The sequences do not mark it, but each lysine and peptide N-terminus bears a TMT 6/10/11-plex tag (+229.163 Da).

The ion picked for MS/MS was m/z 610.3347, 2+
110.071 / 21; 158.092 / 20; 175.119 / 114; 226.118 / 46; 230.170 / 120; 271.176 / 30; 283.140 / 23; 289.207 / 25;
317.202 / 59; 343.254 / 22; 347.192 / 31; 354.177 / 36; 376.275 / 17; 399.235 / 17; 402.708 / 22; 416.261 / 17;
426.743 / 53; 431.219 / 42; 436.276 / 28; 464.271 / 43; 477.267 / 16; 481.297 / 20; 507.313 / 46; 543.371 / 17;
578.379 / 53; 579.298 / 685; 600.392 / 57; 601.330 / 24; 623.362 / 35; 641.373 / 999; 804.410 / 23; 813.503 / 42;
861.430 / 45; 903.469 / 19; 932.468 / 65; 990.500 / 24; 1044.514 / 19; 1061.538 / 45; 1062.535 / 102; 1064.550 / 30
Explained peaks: 158.092 y1-NH3; 175.119 y1; 226.118 internal PQ; 230.170 whole tag; 271.176 y2-NH3; 283.140 internal PQG; 289.207 a1; 317.202 b1; 354.177 internal PQGA; 399.235 y4-NH3; 416.261 y4; 436.276 a2; 464.271 b2; 579.298 b3; 601.330 precursor-H2O 2+; 641.373 y6; 804.410 b5; 861.430 b6; 903.469 y8; 932.468 b7
Rank 1: SFDPQGALR
Probability correct: 99%
Competing matches: none in contention
Formula: C51[13C]4H87N14[15N]O16; Intensity explained: 77%; Bond coverage: 7 of 8; Neutral mass: 1218.655 Da

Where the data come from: Sample: Canis lupus familiaris. Sample details: strain: MDCK-II. The peptides result from digestion with trypsin. Instrument | Orbitrap Fusion Lumos.